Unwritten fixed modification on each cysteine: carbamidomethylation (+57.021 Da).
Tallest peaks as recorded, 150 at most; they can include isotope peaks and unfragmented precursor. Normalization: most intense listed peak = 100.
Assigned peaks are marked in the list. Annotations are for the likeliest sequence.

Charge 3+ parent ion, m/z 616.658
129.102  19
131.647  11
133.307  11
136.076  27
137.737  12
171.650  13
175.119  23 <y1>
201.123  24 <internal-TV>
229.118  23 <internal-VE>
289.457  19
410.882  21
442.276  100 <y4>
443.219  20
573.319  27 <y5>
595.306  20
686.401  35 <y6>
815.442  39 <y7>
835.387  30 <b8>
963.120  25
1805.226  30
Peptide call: FTGTVEAEVVEIMPLGR (90%)
Elemental formula: C82H134N20O26S
Bonds covered: 6 of 16
Observed mass: 1846.952 Da
Stretches of unproven order: F1-E8, P14-G16

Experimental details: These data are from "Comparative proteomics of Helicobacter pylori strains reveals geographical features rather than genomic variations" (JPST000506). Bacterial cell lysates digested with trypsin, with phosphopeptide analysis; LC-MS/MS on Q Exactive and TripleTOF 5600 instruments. Sample conditions: organism: Helicobacter pylori. Proteins were proteolysed with trypsin.